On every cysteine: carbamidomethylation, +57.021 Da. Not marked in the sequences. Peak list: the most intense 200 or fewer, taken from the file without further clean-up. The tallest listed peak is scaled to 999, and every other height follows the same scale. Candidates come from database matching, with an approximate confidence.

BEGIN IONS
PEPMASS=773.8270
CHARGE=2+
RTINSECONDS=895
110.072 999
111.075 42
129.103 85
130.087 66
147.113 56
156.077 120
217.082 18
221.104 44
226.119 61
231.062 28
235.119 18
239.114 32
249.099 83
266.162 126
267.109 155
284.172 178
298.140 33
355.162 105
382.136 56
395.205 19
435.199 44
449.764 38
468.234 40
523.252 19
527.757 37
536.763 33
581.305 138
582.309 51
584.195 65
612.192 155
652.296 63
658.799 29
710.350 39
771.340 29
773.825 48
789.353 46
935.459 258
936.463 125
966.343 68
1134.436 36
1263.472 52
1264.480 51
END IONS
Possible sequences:
1. DDN[+0.9840]EHPQEPAEHK (confidence 0.98)
Elemental formula: C63H91N19O27
Intensity explained: 92%
Order not shown by the fragments: N3-E4, P6-Q7, P9-A10
Assignments: 110.07 immonium H, 935.46 y8, 284.17 y2, 267.11 internal-EH, 612.19 b5, 581.31 y5, 266.16 y2-H2O, 936.46 y8+i, 355.16 internal-PQE, 129.10 y1-H2O, 249.10 internal-EH-H2O, 966.34 b8, 130.09 y1-NH3, 584.20 a5, 652.30 internal-PQEPAE, 226.12 internal-PQ, 382.14 internal-N[+0.9840]EH, 147.11 y1, 1263.47 b11, 582.31 y5+i, 1264.48 b11+i, 773.83 precursor²⁺, 435.20 internal-PAEH, 111.08 immonium H+i, 468.23 y8²⁺, 710.35 y6, 527.76 y9-H2O²⁺, 1134.44 b10, 536.76 y9²⁺, 298.14 internal-EPA, 239.11 internal-EH-CO, 658.80 y11²⁺, 231.06 b2, 523.25 internal-PQEPA, 395.21 y3-H2O, 235.12 internal-HP

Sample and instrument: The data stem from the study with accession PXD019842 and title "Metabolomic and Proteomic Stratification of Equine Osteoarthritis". The sample analysed here came from Equus caballus. Recorded for this sample: material: synovial fluid; extract: native (no depletion). enzyme=trypsin. The peptides were measured on Q Exactive.